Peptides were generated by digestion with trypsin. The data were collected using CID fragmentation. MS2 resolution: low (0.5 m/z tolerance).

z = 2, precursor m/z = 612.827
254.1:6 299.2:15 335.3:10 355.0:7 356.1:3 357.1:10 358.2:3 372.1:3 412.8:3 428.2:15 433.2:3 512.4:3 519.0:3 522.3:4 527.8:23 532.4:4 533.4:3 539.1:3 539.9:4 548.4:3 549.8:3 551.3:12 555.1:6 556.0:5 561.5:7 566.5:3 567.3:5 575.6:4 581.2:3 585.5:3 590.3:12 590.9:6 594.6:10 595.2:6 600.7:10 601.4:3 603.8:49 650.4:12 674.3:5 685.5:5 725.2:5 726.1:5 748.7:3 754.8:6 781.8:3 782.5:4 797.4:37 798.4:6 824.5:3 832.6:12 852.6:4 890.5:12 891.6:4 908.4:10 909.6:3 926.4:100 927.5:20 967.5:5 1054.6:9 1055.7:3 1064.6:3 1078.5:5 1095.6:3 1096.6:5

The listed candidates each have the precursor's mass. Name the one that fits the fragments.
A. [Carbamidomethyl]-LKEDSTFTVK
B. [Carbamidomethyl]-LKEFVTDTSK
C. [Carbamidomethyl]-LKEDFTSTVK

Best fit: B
Matched b and y ions: 9 for A, 14 for B and 8 for C.

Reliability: probable
Peak assignments: y(8) = 926.4; prec-H2O^2 = 603.8; y(7) = 797.4; y(9)^2 = 527.8; y(8)+i = 927.5; b(3) = 428.2; b(2) = 299.2; y(6) = 650.4; b(7) = 890.5; y(5) = 551.3; y(3) = 335.3; y(8)-H2O = 908.4; y(9) = 1054.6; y(7)+i = 798.4; b(5) = 674.3; b(9) = 1078.5; b(7)+i = 891.6; y(4)-NH3 = 433.2; y(8)-H2O+i = 909.6; y(9)+i = 1055.7